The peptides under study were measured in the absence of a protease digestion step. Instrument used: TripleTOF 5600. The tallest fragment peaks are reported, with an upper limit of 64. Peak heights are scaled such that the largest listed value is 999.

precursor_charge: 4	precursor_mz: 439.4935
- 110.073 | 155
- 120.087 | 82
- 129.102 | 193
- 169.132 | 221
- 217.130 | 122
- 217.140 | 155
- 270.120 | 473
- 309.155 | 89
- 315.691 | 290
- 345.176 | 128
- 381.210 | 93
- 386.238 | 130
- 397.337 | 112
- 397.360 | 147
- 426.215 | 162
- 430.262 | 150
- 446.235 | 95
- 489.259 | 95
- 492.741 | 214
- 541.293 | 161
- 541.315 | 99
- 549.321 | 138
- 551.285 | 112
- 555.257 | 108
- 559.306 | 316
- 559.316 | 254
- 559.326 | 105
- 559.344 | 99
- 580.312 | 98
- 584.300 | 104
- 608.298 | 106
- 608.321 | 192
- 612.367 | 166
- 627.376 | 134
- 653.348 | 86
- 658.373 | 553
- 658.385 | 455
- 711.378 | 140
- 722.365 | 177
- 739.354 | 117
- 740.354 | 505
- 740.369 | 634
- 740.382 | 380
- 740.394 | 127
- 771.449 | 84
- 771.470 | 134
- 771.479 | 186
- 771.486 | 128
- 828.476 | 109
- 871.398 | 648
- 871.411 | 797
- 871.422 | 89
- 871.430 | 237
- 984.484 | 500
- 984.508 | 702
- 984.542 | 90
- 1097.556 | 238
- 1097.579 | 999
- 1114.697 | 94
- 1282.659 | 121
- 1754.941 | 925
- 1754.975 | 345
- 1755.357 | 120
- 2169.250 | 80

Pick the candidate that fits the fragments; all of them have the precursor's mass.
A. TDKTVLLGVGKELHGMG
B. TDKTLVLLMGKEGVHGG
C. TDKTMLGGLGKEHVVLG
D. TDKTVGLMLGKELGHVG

Answer: B
Matches (b and y ions) = 8 for A, 13 for B, 1 for C and 1 for D.

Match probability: 0.99
Peaks accounted for: 110.07 is imm H | 270.12 is y3+ | 345.18 is b3+ | 386.24 is b7++ | 426.22 is y5+ | 492.74 is y10++ | 541.29 is b5-H2O+ | 555.26 is y6+ | 559.31 is b5+ | 658.37 is b6+ | 722.37 is y8-H2O+ | 740.37 is y8+ | 771.47 is b7+ | 871.41 is y9+ | 984.48 is y10+ | 1097.58 is y11+ | 1754.94 is precursor+